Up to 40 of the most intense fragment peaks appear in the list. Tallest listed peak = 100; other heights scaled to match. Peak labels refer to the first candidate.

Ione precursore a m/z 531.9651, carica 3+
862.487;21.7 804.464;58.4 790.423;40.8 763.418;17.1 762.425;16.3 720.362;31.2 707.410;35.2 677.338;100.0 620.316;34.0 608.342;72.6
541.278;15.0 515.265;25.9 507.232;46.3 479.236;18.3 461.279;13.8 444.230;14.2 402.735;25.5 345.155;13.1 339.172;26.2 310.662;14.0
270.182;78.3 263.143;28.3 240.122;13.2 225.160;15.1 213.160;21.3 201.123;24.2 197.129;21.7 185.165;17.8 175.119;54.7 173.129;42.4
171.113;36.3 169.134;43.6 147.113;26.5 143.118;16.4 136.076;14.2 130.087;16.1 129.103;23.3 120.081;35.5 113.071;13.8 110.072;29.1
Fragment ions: {"y1+": 147.113, "y5+": 608.342, "y6+": 707.410, "y7+": 804.464, "y7++": 402.735, "b5+": 507.232, "b6+": 620.316, "b6++": 310.662, "b7+": 677.338, "b7++": 339.172, "b8+": 790.423, "y1-H2O+": 129.103, "y1-NH3+": 130.087, "a2+": 113.071, "a5+": 479.236, "a8+": 762.425, "internal-LG-CO": 143.118, "internal-PV-CO": 169.134, "internal-LG": 171.113, "internal-TV-CO": 173.129, "internal-PV": 197.129, "internal-TV": 201.123, "immonium H": 110.072, "immonium F": 120.081}
Ranked matches:
1. (+26.02)-GGQTHLGLPVFNTVK, probability 0.70
Measured neutral mass: 1592.873 Da

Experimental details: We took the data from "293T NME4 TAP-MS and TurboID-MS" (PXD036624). The sample material stems from Homo sapiens. The protease here was trypsin. Instrument: Q Exactive HF, HCD.